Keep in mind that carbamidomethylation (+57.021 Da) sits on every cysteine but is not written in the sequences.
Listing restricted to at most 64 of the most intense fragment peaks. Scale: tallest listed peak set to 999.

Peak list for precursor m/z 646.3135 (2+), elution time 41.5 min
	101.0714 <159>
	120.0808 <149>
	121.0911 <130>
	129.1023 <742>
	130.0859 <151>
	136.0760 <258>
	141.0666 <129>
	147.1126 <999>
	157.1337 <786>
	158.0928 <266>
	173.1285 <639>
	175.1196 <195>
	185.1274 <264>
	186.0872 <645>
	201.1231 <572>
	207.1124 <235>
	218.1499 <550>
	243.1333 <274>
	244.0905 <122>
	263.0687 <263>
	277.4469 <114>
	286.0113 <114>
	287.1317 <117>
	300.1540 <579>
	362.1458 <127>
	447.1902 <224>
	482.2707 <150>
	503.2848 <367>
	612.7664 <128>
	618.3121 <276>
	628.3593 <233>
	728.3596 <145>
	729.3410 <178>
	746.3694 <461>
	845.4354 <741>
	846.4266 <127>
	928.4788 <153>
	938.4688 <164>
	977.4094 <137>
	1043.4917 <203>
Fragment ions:
mz,ion
147.1126,y1 +K
218.1499,y2 +A
503.2848,y5 +GVE
618.3121,y6 +D
746.3694,y7 +Q
845.4354,y8 +V
185.1274,b2 +LA
300.1540,b3 +D
447.1902,b4 +M(ox)
129.1023,y1-H2O
130.0859,y1-NH3
201.1231,y2-NH3
728.3596,y7-H2O
729.3410,y7-NH3
928.4788,y9-CH4SO
157.1337,a2
244.0905,internal-QD
263.0687,internal-DM(ox)
101.0714,Imm-Q
Best match: LADM(ox)VQDGVEAK 0.99
Mods: oxidation on M4
Elemental formula: C53H90N14O21S
Monoisotopic mass: 1290.6126 Da
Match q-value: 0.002
Measured neutral mass: 1290.612 Da

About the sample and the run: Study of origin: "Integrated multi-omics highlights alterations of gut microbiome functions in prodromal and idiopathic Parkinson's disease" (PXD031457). Fecal proteins reduced (DTT), alkylated (iodoacetamide), SP3 bead clean-up, trypsin digestion, two peptide elution fractions; nanoLC on Acclaim PepMap C18 coupled via TriVersa NanoMate to Q Exactive HF, full MS 350-1550 m/z at 120,000 resolution, label-free. Sample conditions: organism: human gut metagenome; material: feces; clinical group: idiopathic REM sleep behaviour disorder. Digestion of the proteins employed trypsin. Instrument used: Q Exactive HF.